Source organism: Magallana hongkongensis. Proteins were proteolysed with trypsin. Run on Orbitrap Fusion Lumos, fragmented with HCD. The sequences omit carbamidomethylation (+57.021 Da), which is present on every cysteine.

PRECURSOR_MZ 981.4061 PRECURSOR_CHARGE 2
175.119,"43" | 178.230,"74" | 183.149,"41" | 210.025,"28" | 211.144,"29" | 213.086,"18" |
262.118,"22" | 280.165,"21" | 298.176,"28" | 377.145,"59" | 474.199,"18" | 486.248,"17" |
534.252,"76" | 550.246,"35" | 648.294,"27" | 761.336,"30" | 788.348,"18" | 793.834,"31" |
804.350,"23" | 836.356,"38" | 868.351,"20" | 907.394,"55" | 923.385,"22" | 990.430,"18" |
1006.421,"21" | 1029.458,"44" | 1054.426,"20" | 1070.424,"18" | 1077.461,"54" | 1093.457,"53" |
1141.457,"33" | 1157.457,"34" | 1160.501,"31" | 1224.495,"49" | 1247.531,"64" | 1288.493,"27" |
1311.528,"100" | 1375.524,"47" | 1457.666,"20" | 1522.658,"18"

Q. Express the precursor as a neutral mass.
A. It comes to 1960.798 Da, via (m/z − 1.00728) × 2.

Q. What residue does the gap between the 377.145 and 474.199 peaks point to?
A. Measured gap 97.054 versus residue mass 97.053: a match to proline (P).

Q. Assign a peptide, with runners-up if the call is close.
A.
1. FNDPLSM[Oxidation]SM[Oxidation]AGMNPMMR, probability 99%

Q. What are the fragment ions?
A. y1 175.119, b2 262.118, int(PLS-H2O) 280.165, int(PLS) 298.176, b3 377.145, b4 474.199, y4 534.252, y5 648.294, y7 836.356, y8 907.394, y9-CH4SO 990.430, y9 1054.426, y10-CH4SO 1077.461, y10 1141.457, y11-CH4SO 1224.495, y11 1288.493, y12-CH4SO 1311.528, y12 1375.524